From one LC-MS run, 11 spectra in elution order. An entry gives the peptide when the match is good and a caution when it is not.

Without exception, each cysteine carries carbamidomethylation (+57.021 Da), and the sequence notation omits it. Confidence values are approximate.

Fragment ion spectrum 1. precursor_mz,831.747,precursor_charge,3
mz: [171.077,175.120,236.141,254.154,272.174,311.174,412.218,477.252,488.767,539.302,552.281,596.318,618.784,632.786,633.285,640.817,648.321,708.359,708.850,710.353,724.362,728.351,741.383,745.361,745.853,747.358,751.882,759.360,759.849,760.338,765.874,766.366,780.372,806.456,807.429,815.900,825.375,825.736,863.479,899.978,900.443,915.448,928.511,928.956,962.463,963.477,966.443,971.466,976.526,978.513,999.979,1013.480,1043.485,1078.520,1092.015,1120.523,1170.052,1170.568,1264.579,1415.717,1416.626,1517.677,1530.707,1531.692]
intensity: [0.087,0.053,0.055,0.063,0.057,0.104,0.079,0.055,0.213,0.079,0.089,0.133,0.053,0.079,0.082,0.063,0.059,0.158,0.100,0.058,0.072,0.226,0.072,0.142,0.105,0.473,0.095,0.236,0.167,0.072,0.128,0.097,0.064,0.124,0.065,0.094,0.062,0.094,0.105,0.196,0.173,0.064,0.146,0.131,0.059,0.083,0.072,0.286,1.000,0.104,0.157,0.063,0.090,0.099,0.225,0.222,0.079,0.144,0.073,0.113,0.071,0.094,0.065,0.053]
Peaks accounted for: y1 +R at 175.120, y2 +P at 272.174, y5 +PP(ox)G at 539.302, y6 +G at 596.318, y8 +PI at 806.456, y9 +G at 863.479, y10 +P(ox) at 976.526, y10++ at 488.767, y15 at 1415.717, y15++ at 708.359, y16 +D at 1530.707, y16++ at 765.874, y20++ at 971.466, y21++ +G at 999.979, y22++ +S at 1043.485, y23++ +P at 1092.015, y24++ +G at 1120.523, y25++ +V at 1170.052, b3 +GPV at 254.154, b4 +G at 311.174, b7 +PSG at 552.281, b11 at 963.477, b12 +D at 1078.520, b14++ +GT at 618.784, b17 +SGH at 1517.677, b17++ at 759.360, y20-H2O++ at 962.463, b3-H2O at 236.141, b6-H2O at 477.252, precursor-H2O+++ at 825.736, int(GP(ox)) at 171.077, int(P(ox)P(ox)GK) at 412.218
Putative peptide: GPVGPSGP(ox)P(ox)GKDGTSGHP(ox)GPIGPP(ox)GPR
Chance of being right: 70%

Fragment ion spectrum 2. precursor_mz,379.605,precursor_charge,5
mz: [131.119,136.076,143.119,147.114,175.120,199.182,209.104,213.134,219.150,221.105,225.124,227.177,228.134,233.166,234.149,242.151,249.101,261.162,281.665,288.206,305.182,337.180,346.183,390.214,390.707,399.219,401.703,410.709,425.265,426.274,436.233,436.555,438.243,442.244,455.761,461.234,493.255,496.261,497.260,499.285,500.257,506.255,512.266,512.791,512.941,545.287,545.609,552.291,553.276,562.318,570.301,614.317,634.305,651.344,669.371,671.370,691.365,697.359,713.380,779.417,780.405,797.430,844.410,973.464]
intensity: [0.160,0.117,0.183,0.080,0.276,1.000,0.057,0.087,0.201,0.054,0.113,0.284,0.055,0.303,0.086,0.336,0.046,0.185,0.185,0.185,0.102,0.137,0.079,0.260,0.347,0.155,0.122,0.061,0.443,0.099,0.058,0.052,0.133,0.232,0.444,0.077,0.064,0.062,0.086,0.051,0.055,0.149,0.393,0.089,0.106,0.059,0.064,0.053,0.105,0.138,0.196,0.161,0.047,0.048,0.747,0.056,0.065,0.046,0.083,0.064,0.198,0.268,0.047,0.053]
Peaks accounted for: y1 +R at 175.120, y2 +L at 288.206, y3 +H at 425.265, y3++ at 213.134, y4 +H at 562.318, y4++ at 281.665, y5 +E at 691.365, y5++ at 346.183, y6++ +E at 410.709, y7++ +T at 461.234, y10+++ +K(me)ED at 436.555, y12+++ +GI at 493.255, y13+++ +G at 512.266, y14+++ +V at 545.287, b2 +LF at 261.162, y5-H2O++ at 337.180, y6-H2O++ at 401.703, a2 at 233.166, int(GGI) at 228.134
Putative peptide: LFVGGIK(me)EDTEEHHLR
Chance of being right: 60%
Also possible: IFVGGIK(me)EDTEEHHLR, 20%; IFVGGIKE(me)DTEEHHLR, 5%; IFVGGIKED(me)TEEHHLR, 5%

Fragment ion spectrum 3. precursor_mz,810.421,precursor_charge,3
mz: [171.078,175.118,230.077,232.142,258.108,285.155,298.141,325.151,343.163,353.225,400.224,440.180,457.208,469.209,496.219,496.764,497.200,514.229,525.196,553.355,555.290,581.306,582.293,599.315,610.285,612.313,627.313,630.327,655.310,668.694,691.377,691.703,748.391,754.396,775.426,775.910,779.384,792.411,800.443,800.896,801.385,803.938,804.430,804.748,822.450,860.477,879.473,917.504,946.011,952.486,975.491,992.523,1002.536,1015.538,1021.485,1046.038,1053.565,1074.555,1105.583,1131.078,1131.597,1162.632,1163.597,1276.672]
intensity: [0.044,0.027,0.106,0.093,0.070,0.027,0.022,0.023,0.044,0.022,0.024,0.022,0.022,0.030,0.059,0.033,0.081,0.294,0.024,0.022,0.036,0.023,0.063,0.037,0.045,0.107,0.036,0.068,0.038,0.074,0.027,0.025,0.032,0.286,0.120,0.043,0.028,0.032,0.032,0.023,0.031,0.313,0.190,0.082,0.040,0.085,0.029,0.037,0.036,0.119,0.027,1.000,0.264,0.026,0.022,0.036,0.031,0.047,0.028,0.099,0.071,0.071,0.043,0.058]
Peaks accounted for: y1 +R at 175.118, y7 at 779.384, y12++ at 655.310, y17++ at 952.486, b6-H2O at 748.391, precursor-NH3+++ at 804.748
Putative peptide: QLFHPE(me)QLITGKEDAANNYAR
Chance of being right: 20%
Also possible: QLFHPEQLITGK(me)EDAANNYAR, 10%

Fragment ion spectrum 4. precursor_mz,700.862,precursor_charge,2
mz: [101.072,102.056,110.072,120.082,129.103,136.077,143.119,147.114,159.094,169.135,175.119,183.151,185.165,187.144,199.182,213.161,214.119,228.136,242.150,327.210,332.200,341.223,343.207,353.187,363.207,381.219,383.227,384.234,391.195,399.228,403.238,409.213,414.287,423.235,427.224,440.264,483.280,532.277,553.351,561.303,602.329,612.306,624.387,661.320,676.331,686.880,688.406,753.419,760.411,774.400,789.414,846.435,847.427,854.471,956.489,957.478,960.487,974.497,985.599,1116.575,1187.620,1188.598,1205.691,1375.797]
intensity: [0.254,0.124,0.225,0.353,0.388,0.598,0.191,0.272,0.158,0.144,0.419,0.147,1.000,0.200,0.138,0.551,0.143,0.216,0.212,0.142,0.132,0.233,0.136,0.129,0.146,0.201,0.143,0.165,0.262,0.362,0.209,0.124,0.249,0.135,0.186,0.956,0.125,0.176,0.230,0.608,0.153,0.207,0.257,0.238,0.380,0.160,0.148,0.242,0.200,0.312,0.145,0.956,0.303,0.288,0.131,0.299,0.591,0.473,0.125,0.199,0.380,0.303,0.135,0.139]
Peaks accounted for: y1 +R at 175.119, y3 +SE at 391.195, y5 +GL at 561.303, y6 +D at 676.331, y7 +L at 789.414, y8 +G at 846.435, y9 +Q at 974.497, b4 at 427.224, b6 +QG at 612.306, y9-H2O at 956.489, y9-NH3 at 957.478, b4-H2O at 409.213, a1 at 102.056, a4 at 399.228, Imm-Q at 101.072
Putative peptide: ETT(-h2o)IQGLDGLSER
Chance of being right: 40%
Also possible: ET(-h2o)TIQGLDGLSER, 40%; E(-h2o)TTIQGLDGLSER, 10%
Protein's organism: Homo sapiens

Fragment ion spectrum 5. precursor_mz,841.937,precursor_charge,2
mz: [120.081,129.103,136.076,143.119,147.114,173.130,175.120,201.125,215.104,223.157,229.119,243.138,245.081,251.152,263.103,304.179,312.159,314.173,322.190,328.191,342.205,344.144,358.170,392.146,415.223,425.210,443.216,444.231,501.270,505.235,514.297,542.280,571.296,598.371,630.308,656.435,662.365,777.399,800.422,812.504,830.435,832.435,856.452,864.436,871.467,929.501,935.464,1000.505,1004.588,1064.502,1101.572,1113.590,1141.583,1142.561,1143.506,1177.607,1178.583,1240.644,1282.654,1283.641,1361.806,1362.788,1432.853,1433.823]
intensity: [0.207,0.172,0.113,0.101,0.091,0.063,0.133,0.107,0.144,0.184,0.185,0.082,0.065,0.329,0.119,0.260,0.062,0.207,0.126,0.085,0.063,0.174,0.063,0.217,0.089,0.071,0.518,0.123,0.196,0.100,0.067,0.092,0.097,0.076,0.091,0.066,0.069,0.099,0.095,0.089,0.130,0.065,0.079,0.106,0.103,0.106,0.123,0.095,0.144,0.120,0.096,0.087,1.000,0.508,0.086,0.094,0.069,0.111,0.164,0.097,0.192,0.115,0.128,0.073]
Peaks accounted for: y1 +K at 147.114, y5 at 501.270, y6 +E at 630.308, y8 +SL at 830.435, y9 +V at 929.501, y11 +PD at 1141.583, y11++ at 571.296, y12 +V at 1240.644, b2 +VD at 215.104, b3 +V at 314.173, b4 +E at 443.216, y1-H2O at 129.103, b4-H2O at 425.210, a4 at 415.223, int(VPD) at 312.159, int(VEV) at 328.191
Putative peptide: VDVEVPDVSLEGPE(me)GK
Chance of being right: 80%

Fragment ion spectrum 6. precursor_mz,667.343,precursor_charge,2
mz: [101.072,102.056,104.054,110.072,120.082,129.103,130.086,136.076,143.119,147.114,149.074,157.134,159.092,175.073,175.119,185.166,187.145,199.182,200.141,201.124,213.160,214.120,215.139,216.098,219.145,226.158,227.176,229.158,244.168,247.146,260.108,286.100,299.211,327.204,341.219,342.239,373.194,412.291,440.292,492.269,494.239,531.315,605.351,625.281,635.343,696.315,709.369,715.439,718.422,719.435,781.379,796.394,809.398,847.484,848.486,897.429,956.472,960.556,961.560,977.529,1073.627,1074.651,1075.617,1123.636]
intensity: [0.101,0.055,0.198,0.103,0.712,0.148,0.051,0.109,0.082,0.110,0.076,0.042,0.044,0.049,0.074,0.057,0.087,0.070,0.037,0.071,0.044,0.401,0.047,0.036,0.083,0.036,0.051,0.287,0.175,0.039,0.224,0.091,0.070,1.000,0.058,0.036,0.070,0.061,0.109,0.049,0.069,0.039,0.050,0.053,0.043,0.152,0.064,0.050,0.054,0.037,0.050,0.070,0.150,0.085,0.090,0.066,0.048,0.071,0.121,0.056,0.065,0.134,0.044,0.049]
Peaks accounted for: y1 +K at 147.114, y5 at 531.315, y7 +AI at 715.439, y9 +DF at 977.529, b2 +(fo)-EQ at 286.100, y1-H2O at 129.103, y1-NH3 at 130.086, y2-H2O at 200.141, y2-NH3 at 201.124, Imm-Q at 101.072, Imm-E at 102.056, Imm-F at 120.082
Putative peptide: (fo)-EQADFAIEALAK
Chance of being right: 30%
Also possible: (fo)-EQADFALEALAK, 10%

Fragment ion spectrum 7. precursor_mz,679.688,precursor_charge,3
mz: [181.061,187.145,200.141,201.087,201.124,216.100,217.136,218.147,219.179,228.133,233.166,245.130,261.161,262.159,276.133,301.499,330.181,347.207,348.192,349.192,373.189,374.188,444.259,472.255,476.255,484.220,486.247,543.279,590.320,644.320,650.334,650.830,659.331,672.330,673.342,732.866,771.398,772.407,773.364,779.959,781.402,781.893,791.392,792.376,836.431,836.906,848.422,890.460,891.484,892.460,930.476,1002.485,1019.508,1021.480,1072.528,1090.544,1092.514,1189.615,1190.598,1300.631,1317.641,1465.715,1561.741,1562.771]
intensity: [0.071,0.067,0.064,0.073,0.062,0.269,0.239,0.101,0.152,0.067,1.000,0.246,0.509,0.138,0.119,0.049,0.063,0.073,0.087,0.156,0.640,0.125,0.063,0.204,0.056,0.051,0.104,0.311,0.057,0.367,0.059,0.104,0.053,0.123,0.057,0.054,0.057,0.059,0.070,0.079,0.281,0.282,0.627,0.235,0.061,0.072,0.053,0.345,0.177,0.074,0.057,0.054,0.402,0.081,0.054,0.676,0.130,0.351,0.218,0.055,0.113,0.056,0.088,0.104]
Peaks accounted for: no ion series assigned
Putative peptide: unknown

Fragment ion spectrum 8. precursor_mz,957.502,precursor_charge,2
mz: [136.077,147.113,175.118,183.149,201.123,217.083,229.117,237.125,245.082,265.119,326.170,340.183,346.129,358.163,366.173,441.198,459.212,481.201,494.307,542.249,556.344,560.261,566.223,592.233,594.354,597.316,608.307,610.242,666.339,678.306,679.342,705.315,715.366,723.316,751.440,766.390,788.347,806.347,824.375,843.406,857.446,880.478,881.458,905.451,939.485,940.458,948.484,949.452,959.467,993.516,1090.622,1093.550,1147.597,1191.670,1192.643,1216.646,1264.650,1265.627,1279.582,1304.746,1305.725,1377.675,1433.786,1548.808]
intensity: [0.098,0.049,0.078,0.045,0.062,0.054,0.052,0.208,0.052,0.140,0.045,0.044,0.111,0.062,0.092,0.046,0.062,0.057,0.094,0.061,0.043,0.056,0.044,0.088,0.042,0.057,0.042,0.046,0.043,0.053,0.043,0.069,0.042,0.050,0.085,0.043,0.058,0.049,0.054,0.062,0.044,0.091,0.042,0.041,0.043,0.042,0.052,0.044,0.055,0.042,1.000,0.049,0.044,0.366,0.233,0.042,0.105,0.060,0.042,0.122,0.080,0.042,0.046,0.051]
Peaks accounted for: no ion series assigned
Putative peptide: no reliable match

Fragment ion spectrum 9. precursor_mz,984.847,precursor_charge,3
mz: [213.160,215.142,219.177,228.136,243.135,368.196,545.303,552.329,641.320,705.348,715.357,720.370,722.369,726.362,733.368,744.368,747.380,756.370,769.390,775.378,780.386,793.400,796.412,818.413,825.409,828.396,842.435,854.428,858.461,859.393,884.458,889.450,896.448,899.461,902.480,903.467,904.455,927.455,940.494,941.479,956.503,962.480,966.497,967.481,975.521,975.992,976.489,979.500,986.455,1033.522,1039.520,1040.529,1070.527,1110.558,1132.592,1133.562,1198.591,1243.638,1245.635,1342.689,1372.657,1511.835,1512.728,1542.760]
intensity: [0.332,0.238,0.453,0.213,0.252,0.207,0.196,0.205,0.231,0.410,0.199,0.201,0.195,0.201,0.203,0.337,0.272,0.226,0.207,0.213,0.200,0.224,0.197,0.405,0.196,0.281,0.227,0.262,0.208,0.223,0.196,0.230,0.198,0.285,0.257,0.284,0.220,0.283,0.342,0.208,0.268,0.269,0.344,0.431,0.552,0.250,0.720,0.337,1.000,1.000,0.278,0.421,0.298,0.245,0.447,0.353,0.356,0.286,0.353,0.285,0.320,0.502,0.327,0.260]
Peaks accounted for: y5 at 545.303, y6 +C at 705.348, y7 +L at 818.413, y8 +A at 889.450, y9 +S at 976.489, y10 +G at 1033.522, y11 +V at 1132.592, y21++ at 1110.558, b2 +EL at 243.135, b6 at 733.368, b11++ at 641.320, b13++ +ET at 756.370, b15++ +PV at 854.428, b6-H2O at 715.357, a2 at 215.142
Putative peptide: ELLTEFGYK(me)GEETPVIVGSALCALEGR
Chance of being right: 25%
Also possible: ELLTEFGYKGE(me)ETPVIVGSALCALEGR, 10%

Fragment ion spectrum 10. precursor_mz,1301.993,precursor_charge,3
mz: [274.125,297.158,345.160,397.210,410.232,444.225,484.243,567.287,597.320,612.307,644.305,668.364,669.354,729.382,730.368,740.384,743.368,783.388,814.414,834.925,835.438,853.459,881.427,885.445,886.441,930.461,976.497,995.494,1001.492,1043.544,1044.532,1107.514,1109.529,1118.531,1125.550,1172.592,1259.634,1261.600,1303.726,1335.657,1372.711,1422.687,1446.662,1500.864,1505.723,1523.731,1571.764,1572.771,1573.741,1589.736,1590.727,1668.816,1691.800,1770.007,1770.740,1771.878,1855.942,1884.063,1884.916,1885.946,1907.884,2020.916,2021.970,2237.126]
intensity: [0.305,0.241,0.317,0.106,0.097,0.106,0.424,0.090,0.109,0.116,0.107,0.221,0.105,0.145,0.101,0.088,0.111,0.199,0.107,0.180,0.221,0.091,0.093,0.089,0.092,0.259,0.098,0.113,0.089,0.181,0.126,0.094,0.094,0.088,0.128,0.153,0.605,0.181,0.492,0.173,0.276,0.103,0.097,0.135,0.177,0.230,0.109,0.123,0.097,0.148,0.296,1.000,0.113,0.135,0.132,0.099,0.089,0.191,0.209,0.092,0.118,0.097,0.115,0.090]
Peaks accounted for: y3 +YSK at 397.210, y4 +S at 484.243, y5 +I at 597.320, y6 +A at 668.364, y7 +D at 783.388, y8 +F at 930.461, y9 +L at 1043.544, y10 +E at 1172.592, y11 +S at 1259.634, y12 +I at 1372.711, y14 +AQ at 1571.764, y15 +P at 1668.816, y15++ at 834.925, y16++ +T at 885.445, b2 +(carb)-VM at 274.125, b3 +A at 345.160, b4 +V at 444.225, b7 +DAL at 743.368, b8 +A at 814.414, b11 +SSH at 1125.550, b13 +PL at 1335.657, b14 +S at 1422.687, b15 +T at 1523.731, b19 at 1907.884, b22++ +INT at 1118.531, y30-NH3++ at 1572.771, y34-NH3++ at 1771.878, b11-H2O at 1107.514, b15-H2O at 1505.723, b22-H2O++ at 1109.529, int(PAQ) at 297.158
Putative peptide: (carb)-VMAVDALASSHPLSTPASEINTPAQISELFDAISYSK
Chance of being right: 70%

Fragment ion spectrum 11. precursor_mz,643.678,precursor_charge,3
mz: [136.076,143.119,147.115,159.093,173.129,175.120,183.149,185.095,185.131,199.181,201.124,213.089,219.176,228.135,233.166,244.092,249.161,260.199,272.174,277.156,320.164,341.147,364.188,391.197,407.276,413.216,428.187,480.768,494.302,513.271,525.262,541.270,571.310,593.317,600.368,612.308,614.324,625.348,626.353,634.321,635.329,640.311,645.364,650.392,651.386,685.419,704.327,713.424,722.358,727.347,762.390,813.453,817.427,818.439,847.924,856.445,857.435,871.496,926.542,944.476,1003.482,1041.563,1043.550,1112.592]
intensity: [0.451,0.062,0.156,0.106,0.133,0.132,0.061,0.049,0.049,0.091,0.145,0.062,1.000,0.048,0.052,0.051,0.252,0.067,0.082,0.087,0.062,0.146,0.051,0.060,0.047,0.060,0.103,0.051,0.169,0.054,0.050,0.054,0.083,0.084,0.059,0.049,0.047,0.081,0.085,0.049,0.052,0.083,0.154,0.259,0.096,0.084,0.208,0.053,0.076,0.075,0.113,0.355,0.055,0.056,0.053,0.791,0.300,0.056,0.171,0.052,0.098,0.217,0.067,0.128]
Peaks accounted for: y1 +K at 147.115, y2 +I at 260.199, y4 +SF at 494.302, y5 +K(fo) at 650.392, y6 +Y at 813.453, y7 +L at 926.542, y8 +D at 1041.563, y9 +A at 1112.592, b2 +YI at 277.156, b3 +S at 364.188, b6 +PDQ at 704.327, b7 +L at 817.427, b9 +AD at 1003.482, a2 at 249.161, int(PDQ) at 341.147, int(K(fo)SF) at 391.197, Imm-Y at 136.076
Putative peptide: YISPDQLADLYK(fo)SFIK
Chance of being right: 90%
Calculated mass: 1927.9931 Da
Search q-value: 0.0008
Protein's organism: Homo sapiens

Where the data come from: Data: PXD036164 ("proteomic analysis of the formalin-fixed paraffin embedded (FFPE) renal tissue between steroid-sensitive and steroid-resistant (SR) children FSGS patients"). Sample source (organism): Homo sapiens. FFPE sections deparaffinized (xylene, ethanol series), lysed/reduced/alkylated at 99°C, trypsin digested, C18 desalted; EASY-nLC 1200 C18 75 min gradient on Q Exactive HF-X, DDA, HCD. Digest: trypsin. How were the ions fragmented? By HCD.